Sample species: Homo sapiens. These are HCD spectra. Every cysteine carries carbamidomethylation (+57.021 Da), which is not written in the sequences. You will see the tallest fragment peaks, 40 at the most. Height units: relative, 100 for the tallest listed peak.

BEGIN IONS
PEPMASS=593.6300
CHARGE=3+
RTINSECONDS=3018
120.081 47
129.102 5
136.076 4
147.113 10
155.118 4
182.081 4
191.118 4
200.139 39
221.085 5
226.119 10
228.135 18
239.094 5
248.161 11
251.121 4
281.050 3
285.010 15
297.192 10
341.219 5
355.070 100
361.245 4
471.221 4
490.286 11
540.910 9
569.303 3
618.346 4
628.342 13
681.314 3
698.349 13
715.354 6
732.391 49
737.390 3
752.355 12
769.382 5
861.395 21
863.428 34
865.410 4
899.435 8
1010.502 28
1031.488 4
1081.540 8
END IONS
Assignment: NILNNEAFMNQEITK
Posterior probability: 0.99
Mods: none
Elemental formula: C76H123N21O26S
Theoretical neutral mass: 1777.8669 Da
Precursor error: +0.7 ppm
Share of listed intensity explained: 60%
Bonds covered: 12 of 14
From protein: Rho-related BTB domain-containing protein 2 (RHOBTB2, Q9BYZ6)
Matched peaks: 732.391 y6+; 120.081 F immonium; 200.139 a2+; 863.428 y7+; 1010.502 y8+; 228.135 b2+; 698.349 b6+; 752.355 b7-NH3+; 248.161 y2+; 490.286 y4+; 147.113 y1+; 1081.540 y9+; 899.435 b8-NH3+; 715.354 y6-NH3+; 129.102 y1-H2O+; 341.219 b3+; 769.382 b7+; 618.346 y5+; 361.245 y3+; 471.221 internal-LNNE; 569.303 b5+; 681.314 b6-NH3+